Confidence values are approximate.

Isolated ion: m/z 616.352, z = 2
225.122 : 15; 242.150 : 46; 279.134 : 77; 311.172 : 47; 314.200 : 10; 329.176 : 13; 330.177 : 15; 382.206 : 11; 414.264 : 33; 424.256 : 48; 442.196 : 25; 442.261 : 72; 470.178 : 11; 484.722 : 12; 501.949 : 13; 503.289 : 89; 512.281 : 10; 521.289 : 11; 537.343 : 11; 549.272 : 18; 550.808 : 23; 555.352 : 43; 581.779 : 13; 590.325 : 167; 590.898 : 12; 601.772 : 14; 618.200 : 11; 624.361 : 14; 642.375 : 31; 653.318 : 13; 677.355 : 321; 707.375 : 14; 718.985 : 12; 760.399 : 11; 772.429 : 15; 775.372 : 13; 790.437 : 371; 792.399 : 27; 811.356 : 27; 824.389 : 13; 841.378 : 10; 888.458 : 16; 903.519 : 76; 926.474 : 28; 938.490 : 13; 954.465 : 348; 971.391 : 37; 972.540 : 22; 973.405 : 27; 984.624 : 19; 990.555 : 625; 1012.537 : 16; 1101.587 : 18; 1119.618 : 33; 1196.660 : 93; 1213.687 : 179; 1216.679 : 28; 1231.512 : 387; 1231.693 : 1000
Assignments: [(503.289, "y_4"), (590.325, "y_5 +S"), (677.355, "y_6 +S"), (790.437, "y_7 +L"), (903.519, "y_8 +I"), (990.555, "y_9 +S"), (242.150, "b_2 +IQ"), (329.176, "b_3 +S"), (442.261, "b_4 +I"), (555.352, "b_5 +L"), (642.375, "b_6 +S"), (330.177, "y_6-H2O^2"), (772.429, "y_7-H2O"), (972.540, "y_9-H2O"), (1101.587, "y_10-NH3"), (550.808, "y_10-H2O^2"), (225.122, "b_2-NH3"), (311.172, "b_3-H2O"), (424.256, "b_4-H2O"), (537.343, "b_5-H2O"), (624.361, "b_6-H2O"), (1231.693, "parent")]
Likeliest peptide: IQSILSSGGK[hydroxyisobutyryl]R
Match probability: 90%
Modifications: hydroxyisobutyrylation on K10
Molecular formula: C52H94N16O18
Calculated mass: 1230.6932 Da
Explained intensity: 65%
Bond coverage: 6 of 10
Organism: Mus musculus
Order taken from the database: I1-Q2, G8-R11

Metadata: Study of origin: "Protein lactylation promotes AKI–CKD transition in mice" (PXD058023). In terms of species, the sample is from Mus musculus. Sample conditions: material: kidney. Digestion protease: trypsin. Spectra from timsTOF Pro. The peak lists were processed by MaxQuant, which moves fragments of known charge to their 1+ m/z.